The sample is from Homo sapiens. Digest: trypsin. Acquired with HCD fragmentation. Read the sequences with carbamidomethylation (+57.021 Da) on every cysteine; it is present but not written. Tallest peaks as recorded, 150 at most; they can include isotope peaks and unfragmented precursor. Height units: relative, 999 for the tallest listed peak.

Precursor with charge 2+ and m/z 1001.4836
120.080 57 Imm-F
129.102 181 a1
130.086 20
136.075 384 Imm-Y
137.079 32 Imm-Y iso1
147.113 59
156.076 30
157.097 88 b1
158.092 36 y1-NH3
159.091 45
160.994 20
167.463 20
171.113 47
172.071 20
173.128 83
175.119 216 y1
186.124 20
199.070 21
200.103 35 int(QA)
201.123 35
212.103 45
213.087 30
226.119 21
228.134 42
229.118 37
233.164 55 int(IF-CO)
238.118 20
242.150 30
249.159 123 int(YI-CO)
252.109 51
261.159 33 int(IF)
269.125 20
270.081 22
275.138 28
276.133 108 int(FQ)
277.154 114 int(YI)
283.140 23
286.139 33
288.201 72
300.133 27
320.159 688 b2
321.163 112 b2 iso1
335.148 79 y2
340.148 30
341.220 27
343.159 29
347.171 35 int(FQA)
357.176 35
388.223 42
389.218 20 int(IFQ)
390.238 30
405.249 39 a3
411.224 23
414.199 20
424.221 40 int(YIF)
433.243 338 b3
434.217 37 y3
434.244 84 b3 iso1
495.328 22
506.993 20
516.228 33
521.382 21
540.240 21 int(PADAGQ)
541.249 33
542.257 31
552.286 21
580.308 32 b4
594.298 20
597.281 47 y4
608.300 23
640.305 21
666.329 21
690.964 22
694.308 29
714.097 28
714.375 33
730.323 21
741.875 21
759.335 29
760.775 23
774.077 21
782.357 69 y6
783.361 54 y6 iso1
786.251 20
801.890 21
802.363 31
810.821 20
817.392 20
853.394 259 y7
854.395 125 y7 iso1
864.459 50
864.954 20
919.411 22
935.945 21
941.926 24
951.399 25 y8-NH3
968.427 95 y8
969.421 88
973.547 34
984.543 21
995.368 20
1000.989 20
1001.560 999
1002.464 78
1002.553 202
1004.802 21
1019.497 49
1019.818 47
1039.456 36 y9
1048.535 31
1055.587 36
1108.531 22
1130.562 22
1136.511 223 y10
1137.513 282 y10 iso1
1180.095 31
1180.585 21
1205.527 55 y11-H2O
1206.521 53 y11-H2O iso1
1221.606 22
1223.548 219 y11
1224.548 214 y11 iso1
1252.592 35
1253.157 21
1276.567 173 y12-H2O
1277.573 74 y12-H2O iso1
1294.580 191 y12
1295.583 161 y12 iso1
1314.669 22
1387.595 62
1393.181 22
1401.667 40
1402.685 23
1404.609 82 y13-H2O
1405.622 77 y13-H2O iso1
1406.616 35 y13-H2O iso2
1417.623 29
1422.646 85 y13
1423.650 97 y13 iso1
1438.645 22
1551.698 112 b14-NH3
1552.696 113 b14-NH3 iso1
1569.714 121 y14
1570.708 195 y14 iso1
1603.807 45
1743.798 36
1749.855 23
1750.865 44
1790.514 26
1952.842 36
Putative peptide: [Carbamyl]-LYIFQASPADAGQYVCR (confidence 99%)
Mods: carbamylation on the N-terminus; Formula: C89H132N24O27S; Calculated mass: 2000.9414 Da; Mass error: +5.6 ppm; Share of listed intensity explained: 60%; Backbone bonds with an ion: 15 of 16; Protein: Basement membrane-specific heparan sulfate proteoglycan core protein (HSPG2, P98160); Residues: 2296-2312; Taxon: Homo sapiens; Measured neutral mass: 2000.953 Da